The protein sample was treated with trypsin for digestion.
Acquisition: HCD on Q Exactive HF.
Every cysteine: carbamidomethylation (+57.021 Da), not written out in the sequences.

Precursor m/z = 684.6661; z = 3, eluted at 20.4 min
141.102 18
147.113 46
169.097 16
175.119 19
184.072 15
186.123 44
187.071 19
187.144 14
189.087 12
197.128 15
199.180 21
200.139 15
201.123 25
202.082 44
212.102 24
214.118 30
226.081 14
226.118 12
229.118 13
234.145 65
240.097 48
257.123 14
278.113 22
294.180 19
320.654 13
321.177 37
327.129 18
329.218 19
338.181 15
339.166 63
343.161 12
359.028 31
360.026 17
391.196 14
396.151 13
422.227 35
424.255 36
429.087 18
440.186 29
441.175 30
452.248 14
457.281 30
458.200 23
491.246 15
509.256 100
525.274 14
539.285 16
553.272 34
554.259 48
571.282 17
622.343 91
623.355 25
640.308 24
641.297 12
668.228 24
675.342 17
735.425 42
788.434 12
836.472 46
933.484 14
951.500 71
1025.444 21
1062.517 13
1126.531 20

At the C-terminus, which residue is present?
K = lysine.

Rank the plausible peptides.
{"QQSNISNSNQDTLLSTSSK": "99%"}

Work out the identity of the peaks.
  147.113 y1
  184.072 int(SN-H2O)
  189.087 int(ST)
  201.123 int(IS)
  202.082 int(SN)
  234.145 y2
  240.097 b2-NH3
  257.123 b2
  321.177 y3
  327.129 b3-NH3
  422.227 y4
  440.186 b4-H2O
  441.175 b4-NH3
  458.200 b4
  491.246 y5-H2O
  509.256 y5
  553.272 b5-H2O
  554.259 b5-NH3
  571.282 b5
  622.343 y6
  640.308 b6-H2O
  735.425 y7
  836.472 y8
  933.484 y9-H2O
  951.500 y9

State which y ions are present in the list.
y1, y2, y3, y4, y5, y6, y7, y8 and y9.

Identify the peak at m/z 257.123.
The peak at m/z 257.123 is assigned to b2, which represents the first 2 residues (QQ), charge 1+.

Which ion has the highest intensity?
You are looking at y5 at m/z 509.256, which corresponds to the last 5 residues (STSSK), charge 1+.

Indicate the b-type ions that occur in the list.
b2, b4 and b5.